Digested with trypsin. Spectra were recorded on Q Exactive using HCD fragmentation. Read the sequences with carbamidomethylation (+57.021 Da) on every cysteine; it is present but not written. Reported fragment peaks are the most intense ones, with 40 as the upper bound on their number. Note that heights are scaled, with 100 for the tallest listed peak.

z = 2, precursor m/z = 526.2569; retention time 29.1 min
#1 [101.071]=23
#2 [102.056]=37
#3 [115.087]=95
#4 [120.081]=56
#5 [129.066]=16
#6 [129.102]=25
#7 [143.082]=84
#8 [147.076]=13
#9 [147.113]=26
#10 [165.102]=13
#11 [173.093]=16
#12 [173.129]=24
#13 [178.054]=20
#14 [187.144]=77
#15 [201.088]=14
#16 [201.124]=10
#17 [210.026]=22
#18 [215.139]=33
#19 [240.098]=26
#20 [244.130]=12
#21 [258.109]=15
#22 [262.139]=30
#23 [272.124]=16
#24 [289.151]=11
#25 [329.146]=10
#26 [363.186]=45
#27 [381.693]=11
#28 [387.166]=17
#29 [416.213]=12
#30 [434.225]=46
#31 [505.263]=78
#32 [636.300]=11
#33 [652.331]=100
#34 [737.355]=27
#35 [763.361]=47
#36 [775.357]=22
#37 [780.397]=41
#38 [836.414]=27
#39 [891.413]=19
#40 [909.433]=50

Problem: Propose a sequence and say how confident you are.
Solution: AAEQFAATDK (99%)

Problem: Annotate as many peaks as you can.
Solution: y1 = 147.113, y2 = 262.139, y3 = 363.186, y4 = 434.225, y5 = 505.263, y6 = 652.331, y7 = 780.397, y8 = 909.433, b2 = 143.082, b3 = 272.124, y1-H2O = 129.102, y4-H2O = 416.213, y7-NH3 = 763.361, y7-H2O²⁺ = 381.693, y8-H2O = 891.413, a2 = 115.087, a3 = 244.130, internal AT = 173.093, internal AE = 201.088, internal EQ-H2O = 240.098, internal EQ = 258.109, internal AEQ = 329.146, Imm-Q = 101.071, Imm-E = 102.056, Imm-F = 120.081

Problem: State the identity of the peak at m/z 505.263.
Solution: m/z 505.263 is labelled y5, which refers to the last 5 residues (AATDK), charge 1+.

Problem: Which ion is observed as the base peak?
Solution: m/z 652.331 = y6; the last 6 residues (FAATDK), charge 1+.

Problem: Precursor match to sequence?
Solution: The deviation from the calculated m/z of 526.2564 is +1.0 ppm.